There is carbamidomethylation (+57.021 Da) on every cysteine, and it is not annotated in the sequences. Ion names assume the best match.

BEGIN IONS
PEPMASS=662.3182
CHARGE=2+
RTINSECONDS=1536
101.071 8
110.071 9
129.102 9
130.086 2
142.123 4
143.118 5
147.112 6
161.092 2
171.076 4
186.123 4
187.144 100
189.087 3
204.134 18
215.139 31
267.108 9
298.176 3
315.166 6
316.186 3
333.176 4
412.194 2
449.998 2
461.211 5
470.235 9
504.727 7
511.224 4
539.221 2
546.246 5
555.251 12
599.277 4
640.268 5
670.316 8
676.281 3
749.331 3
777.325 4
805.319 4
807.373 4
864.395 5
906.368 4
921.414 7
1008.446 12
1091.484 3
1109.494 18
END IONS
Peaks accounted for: {"y1": 147.11, "y2": 204.13, "y3": 333.18, "y4": 470.24, "y5": 599.28, "y6": 670.32, "y7": 807.37, "y8": 864.40, "y9": 921.41, "y9²⁺": 461.21, "y10": 1008.45, "y10²⁺": 504.73, "y11": 1109.49, "y11²⁺": 555.25, "b2": 215.14, "b3": 316.19, "y1-H2O": 129.10, "y1-NH3": 130.09, "y2-H2O": 186.12, "y3-H2O": 315.17, "y11-H2O": 1091.48, "y11-H2O²⁺": 546.25, "b3-H2O": 298.18, "a2": 187.14, "int. TS-CO": 161.09, "int. TS-H2O": 171.08, "int. TS": 189.09, "int. EH": 267.11, "immonium H": 110.07}
Interpretation: TLTSGGHAEHEGK, fairly confident
Modifications: none
Formula: C54H86N18O21
Theoretical neutral mass: 1322.6215 Da
Error: +0.3 ppm
Explained intensity: 86%
Bonds covered: 11 of 12
Neutral mass: 1322.622 Da
Order not fixed by the main ion series: T1-L2

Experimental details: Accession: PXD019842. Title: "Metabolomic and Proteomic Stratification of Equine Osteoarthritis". In terms of species, the sample is from Equus caballus. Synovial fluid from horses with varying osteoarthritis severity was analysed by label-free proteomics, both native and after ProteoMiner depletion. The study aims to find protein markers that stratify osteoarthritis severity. Sample details: material: synovial fluid; extract: ProteoMiner depleted. Protein cleavage by trypsin. The peptides were measured on Q Exactive.